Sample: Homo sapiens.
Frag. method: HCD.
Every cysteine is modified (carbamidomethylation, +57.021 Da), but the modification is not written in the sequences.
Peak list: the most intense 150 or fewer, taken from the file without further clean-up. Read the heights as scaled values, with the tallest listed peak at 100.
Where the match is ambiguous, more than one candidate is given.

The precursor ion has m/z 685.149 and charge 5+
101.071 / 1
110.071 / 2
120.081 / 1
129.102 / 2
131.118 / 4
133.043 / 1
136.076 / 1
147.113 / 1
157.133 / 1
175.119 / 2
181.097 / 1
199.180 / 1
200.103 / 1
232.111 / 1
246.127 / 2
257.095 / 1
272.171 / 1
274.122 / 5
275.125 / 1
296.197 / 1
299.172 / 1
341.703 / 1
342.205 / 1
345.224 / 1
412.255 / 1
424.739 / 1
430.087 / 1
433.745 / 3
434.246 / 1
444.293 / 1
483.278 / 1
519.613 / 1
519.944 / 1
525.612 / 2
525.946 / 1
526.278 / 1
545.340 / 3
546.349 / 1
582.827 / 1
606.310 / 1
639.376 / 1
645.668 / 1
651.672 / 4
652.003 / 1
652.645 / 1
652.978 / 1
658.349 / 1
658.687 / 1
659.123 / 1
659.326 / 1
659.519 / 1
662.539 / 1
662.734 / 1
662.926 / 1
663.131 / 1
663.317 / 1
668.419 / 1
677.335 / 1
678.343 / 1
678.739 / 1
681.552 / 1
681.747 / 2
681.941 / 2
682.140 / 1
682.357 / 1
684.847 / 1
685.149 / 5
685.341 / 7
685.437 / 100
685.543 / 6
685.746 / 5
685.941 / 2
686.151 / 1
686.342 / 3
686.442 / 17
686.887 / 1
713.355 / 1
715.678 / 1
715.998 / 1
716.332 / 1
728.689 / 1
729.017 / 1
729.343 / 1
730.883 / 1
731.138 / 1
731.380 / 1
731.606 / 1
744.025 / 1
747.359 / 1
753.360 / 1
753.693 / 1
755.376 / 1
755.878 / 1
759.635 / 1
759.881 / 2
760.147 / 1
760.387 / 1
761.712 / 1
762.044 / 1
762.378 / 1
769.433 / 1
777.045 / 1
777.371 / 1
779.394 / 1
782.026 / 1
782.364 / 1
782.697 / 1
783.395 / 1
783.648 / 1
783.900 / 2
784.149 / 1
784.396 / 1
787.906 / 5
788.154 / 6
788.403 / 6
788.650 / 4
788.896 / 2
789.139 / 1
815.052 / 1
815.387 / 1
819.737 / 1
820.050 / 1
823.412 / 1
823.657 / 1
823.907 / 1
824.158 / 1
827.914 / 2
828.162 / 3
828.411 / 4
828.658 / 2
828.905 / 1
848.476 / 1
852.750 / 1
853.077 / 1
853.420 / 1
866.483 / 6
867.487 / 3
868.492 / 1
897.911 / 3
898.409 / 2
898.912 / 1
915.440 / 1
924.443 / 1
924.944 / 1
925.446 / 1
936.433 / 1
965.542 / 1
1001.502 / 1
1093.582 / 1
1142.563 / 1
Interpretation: LCLDNTRKPVDEYKDCHLAQVPSHTVVAR
Chance of being right: 99%
PTMs: only the fixed ones
Chemical formula: C146H237N45O46S2
Theoretical neutral mass: 3420.7031 Da
Intensity explained: 21%
Cleavages seen: 12 of 28
Protein: Serotransferrin (TF, P02787)
Position in protein: 245-273
Organism: Homo sapiens
Neutral mass: 3420.709 Da
Stretches of unproven order: L1-C2, L3-D15, C16-L18, V27-A28
Peaks accounted for:
* 866.483 = y8
* 788.403 = y14++ iso1
* 787.906 = y14++
* 685.149 = precursor^5
* 274.122 = b2
* 433.745 = y8++
* 867.487 = y8 iso1
* 545.340 = y5
* 110.071 = Imm-H
* 681.747 = precursor-NH3^5
* 246.127 = a2
* 175.119 = y1
* 525.612 = y14+++
* 444.293 = y4
* 434.246 = y8++ iso1
* 681.552 = precursor-H2O^5
* 582.827 = y11++
* 525.946 = y14+++ iso1
* 924.443 = b15++
* 341.703 = y6++
* 925.446 = b15++ iso2
* 853.077 = b21+++ iso1
* 136.076 = Imm-Y
* 924.944 = b15++ iso1
* 424.739 = y8-H2O++
* 852.750 = b21+++
* 526.278 = y14+++ iso2
* 753.693 = b18+++ iso1
* 345.224 = y3
* 769.433 = y7
* 848.476 = y8-H2O
* 868.492 = y8 iso2
* 299.172 = int(AQV)
* 412.255 = int(LAQV)
* 275.125 = b2 iso1
* 965.542 = y9
* 133.043 = Imm-C(cam)
* 915.440 = b15-H2O++
* 101.071 = Imm-Q
* 483.278 = y9++
* 342.205 = y6++ iso1
* 777.045 = b19+++
* 753.360 = b18+++
* 779.394 = y14-NH3++